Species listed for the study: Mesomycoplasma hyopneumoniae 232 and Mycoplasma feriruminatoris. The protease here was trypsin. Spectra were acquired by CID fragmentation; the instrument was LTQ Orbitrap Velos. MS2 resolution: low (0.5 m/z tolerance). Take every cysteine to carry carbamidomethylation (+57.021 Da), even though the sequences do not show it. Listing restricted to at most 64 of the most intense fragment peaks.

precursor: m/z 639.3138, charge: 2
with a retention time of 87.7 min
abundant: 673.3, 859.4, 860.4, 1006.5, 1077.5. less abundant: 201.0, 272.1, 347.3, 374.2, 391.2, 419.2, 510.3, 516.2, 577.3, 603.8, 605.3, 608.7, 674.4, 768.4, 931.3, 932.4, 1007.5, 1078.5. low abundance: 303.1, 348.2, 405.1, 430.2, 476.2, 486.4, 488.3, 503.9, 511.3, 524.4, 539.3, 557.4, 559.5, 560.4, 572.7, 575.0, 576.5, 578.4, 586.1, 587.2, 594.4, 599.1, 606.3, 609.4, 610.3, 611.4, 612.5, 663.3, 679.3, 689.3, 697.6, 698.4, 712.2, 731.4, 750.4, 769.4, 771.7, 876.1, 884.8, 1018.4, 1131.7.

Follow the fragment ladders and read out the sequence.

At charge 2+, a precursor m/z of 639.3138 gives a neutral mass of 1276.613 Da.

The y series goes from the C-terminus, and its starting value is water plus a proton (19.018):
y? 347.3: +328.3 = a stretch of undetermined residues
y? 510.3: +163.0 = Y
y? 673.3: +163.0 = Y
y? 859.4: +186.1 = W
y? 1006.5: +147.1 = F
y? 1077.5: +71.0 = A
Subtract the last y ion from the whole peptide (MH+): 200.1 = a gap that could be A + E, or L/I + S, or T + V

b-ion series, N-terminus onward, starting at 1.007 (a proton):
b2 201.0: +200.0 = a gap that could be A + E, or L/I + S, or T + V
b3 272.1: +71.1 = A
b4 419.2: +147.1 = F
b5 605.3: +186.1 = W
b6 768.4: +163.1 = Y
b7 931.3: +162.9 = Y
b8 1018.4: +87.1 = S
b9 1131.7: +113.3 = L/I
MH+ - H2O - last b ion: 127.9 = K/Q

That gives [200.0]AFWYYSL(K/Q); these steps do not settle the rest. Read L as L or I.

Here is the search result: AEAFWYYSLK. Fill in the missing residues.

200.0 Da is AE, whose residues add up to 200.080.
The peptide's calculated mass is 1276.613 Da.

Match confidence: confident, 99%
Ions assigned:
  347.3 y3
  510.3 y4
  673.3 y5
  859.4 y6
  430.2 y6^2
  1006.5 y7
  503.9 y7^2
  1077.5 y8
  539.3 y8^2
  603.8 y9^2
  201.0 b2
  272.1 b3
  419.2 b4
  605.3 b5
  768.4 b6
  931.3 b7
  1018.4 b8
  1131.7 b9
  750.4 b6-18
  391.2 a4
  577.3 a5
  511.3 y4 isotope
  606.3 b5 isotope
  674.4 y5 isotope
  769.4 b6 isotope
  860.4 y6 isotope
  932.4 b7 isotope
  1007.5 y7 isotope
  1078.5 y8 isotope